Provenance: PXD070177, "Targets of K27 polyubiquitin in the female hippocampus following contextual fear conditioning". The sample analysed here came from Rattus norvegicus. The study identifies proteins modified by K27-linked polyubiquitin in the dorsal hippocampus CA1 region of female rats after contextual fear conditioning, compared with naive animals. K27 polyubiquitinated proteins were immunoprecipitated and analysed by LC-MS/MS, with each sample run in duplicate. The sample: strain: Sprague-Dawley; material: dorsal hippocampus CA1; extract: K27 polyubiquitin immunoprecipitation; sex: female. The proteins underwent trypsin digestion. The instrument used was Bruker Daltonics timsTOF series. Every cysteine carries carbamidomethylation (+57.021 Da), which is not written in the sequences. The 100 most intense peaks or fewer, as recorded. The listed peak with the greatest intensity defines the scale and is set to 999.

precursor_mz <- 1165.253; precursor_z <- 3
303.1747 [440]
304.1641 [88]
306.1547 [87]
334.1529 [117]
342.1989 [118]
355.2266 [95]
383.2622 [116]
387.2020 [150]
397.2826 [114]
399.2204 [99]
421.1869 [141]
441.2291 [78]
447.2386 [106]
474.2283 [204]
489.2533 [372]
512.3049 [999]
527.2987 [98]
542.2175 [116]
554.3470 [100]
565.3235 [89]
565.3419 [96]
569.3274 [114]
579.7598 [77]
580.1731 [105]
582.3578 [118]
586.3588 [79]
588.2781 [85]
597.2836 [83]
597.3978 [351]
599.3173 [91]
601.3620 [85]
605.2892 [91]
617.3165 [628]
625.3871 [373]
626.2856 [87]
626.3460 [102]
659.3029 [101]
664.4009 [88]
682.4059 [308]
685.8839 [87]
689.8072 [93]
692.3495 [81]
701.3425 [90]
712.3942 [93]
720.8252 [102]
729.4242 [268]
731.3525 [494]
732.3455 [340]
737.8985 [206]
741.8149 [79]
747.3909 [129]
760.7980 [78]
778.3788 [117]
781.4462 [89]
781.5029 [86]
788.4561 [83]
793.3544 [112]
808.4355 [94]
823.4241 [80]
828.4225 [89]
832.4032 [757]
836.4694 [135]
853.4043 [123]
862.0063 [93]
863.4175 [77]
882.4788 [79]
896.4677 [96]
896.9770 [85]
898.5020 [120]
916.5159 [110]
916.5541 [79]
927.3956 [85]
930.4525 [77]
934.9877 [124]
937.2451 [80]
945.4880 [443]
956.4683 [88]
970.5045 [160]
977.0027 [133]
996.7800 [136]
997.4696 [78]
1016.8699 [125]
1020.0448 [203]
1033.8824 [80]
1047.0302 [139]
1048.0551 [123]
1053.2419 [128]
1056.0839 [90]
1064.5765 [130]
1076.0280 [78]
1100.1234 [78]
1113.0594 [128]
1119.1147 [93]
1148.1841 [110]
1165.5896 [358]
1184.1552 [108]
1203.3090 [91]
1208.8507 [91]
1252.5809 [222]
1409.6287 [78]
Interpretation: AVLLDLGFSGVWSFLWFVGFCFLTNQWQR, probability 99%
Modifications: only the fixed ones
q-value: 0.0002
Order not shown by the fragments: A1-L4, F8-S9, G10-F17, V18-F20, C21-F22, Q28-R29
Interpreted peaks: y2 +QR at 303.17, y3 +W at 489.25, y4 +Q at 617.32, y5 +N at 731.35, y6 +T at 832.40, y7 +L at 945.49, y9 +CF at 1252.58, y12^2+ +VGF at 778.38, b4 at 397.28, b5 +D at 512.30, b6 +L at 625.39, b7 +G at 682.41, b9 +FS at 916.52, b7-H2O at 664.40, b9-H2O at 898.50, a6 at 597.40, FVG internal at 304.16, LLD internal at 342.20, LDLG internal at 399.22, WSF internal at 421.19, FLW internal at 447.24